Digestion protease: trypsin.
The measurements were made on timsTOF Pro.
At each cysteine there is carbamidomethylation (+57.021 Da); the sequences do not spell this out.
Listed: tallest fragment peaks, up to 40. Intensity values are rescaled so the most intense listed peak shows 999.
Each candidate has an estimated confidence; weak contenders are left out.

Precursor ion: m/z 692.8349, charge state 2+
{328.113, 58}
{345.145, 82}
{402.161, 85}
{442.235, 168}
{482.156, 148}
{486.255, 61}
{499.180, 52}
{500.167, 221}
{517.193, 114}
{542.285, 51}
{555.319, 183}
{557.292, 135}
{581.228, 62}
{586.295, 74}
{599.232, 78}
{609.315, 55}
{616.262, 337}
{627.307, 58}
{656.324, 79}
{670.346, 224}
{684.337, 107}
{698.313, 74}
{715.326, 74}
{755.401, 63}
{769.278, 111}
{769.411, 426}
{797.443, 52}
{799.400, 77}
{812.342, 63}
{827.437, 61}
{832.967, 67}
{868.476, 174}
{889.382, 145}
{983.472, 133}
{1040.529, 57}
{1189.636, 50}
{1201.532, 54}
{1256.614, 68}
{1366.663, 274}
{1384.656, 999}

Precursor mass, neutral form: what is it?
1383.655 Da = 2 × (m/z − 1.00728).

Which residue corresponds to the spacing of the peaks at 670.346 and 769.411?
Gap 99.065: valine (V), residue mass 99.068.

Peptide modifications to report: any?
Negative.

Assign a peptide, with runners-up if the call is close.
AIAADIDVVDGPND (confident)

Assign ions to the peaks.
328.113 -> y3-17; 345.145 -> y3; 402.161 -> y4; 442.235 -> b5; 499.180 -> y5-18; 500.167 -> y5-17; 517.193 -> y5; 555.319 -> b6; 599.232 -> y6-17; 616.262 -> y6; 670.346 -> b7; 684.337 -> prec-17(2+); 698.313 -> y7-17; 715.326 -> y7; 769.411 -> b8; 812.342 -> y8-18; 868.476 -> b9; 1040.529 -> b11